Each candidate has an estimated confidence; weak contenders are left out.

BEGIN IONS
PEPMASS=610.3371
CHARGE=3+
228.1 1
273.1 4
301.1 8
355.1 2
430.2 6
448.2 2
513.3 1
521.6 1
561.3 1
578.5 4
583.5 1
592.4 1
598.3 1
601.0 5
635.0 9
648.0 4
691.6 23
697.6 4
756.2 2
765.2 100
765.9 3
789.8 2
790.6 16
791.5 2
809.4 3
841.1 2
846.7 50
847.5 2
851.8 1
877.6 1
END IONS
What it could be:
#1 HYFILNFPQRPGALR (99%)
Mods: none; Elemental formula: C87H129N25O19; Calculated mass: 1827.9897 Da; Explained intensity: 78%; Bonds covered: 5 of 14; Source protein: L-threonine dehydratase biosynthetic IlvA (ilvA, Q99SJ1); Residues: 339-353; Observed mass: 1827.989 Da; Residues whose order the peaks leave open: N6-R15
Ions assigned:
mz,ion
273.1,a2
301.1,b2
430.2,b3-H2O
448.2,b3
578.5,y10^2
635.0,y11^2
691.6,y12^2
765.2,y13^2
846.7,y14^2

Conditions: Organism of origin: Staphylococcus aureus subsp. aureus str. Newman. Recorded for this sample: strain: Newman; material: cells; medium: chemically defined medium without methionine; treatment: methionine addition after methionine deprivation; dose: 10 mM methionine. The peptides result from digestion with trypsin. Fragment m/z values are accurate only to about 0.5.